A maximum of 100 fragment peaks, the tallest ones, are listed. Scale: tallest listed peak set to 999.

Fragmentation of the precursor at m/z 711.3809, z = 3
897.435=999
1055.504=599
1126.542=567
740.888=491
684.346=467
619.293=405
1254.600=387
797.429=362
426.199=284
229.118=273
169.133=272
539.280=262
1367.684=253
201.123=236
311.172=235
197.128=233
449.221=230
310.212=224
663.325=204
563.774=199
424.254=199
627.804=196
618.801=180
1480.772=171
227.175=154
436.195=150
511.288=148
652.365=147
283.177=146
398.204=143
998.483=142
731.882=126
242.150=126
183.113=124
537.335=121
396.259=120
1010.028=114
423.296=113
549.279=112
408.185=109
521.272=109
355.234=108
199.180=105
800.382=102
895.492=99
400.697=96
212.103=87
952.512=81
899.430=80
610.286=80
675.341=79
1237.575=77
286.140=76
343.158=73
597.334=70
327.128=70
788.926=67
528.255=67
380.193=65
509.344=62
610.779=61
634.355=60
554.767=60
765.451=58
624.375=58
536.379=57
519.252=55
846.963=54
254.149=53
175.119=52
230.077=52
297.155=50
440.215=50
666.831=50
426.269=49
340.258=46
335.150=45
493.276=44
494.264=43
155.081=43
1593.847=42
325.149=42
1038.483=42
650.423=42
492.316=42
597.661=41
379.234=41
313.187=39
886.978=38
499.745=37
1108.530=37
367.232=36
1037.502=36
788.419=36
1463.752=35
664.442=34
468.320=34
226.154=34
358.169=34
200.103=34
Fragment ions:
- 897.435: y7+
- 1055.504: y9+
- 1126.542: y10+
- 740.888: y13++
- 684.346: y12++
- 619.293: y11-NH3++
- 1254.600: y11+
- 797.429: y14++
- 229.118: b2+
- 169.133: internal PV-CO
- 539.280: b6+
- 1367.684: y12+
- 201.123: a2+
- 311.172: internal GGPV
- 197.128: internal PV
- 449.221: y7++
- 310.212: internal PVI
- 663.325: y5+
- 563.774: y10++
- 627.804: y11++
- 618.801: y11-H2O++
- 1480.772: y13+
- 227.175: internal IL
- 436.195: y3+
- 511.288: a6+
- 652.365: b7+
- 998.483: y8+
- 731.882: y13-H2O++
- 242.150: internal LQ
- 1010.028: y19++
- 423.296: internal PVIL
- 549.279: y4+
- 521.272: b6-H2O+
- 355.234: internal LLQ
- 199.180: internal IL-CO
- 800.382: y6+
- 895.492: y16++
- 400.697: y6++
- 212.103: internal GGP
- 952.512: y18++
- 675.341: y12-H2O++
- 1237.575: y11-NH3+
- 286.140: b3+
- 343.158: b4+
- 327.128: internal DGGP
- 788.926: y14-H2O++ isotope
- 528.255: y9++
- 634.355: b7-H2O+
- 554.767: y10-H2O++
- 765.451: b8+
- 624.375: a7+
- 536.379: internal PVILL
- 519.252: y9-H2O++
- 846.963: y15++
- 254.149: internal GPV
- 175.119: y1+
- 230.077: internal DGG
- 440.215: b5+
- 426.269: internal LLQA
- 340.258: internal ILL
- 335.150: y2+
- 155.081: internal GP
- 1593.847: y14+
- 325.149: b4-H2O+
- 1038.483: y9-NH3+
- 313.187: internal LQA
- 886.978: y16-NH3++
- 499.745: y8++
- 1108.530: y10-H2O+
- 367.232: internal GPVI
- 1037.502: y9-H2O+
- 788.419: y14-H2O++
- 1463.752: y13-NH3+
- 664.442: internal PVILLQ
- 468.320: internal ILLQ
- 358.169: internal QAGT
- 200.103: internal QA
Best candidate: IDGGPVILLQAGTPHNLTC(cam)R, secure
Modifications: carbamidomethylation on C19
Molecular formula: C92H154N28O28S
Theoretical neutral mass: 2131.1208 Da
Precursor mass error: +0.0 ppm
Bonds covered: 19 of 19
Precursor neutral mass: 2131.121 Da
Residues whose order the peaks leave open: none

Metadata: The sample: run type: standard. Fragmentation: HCD. These are synthetic peptides, not a digest.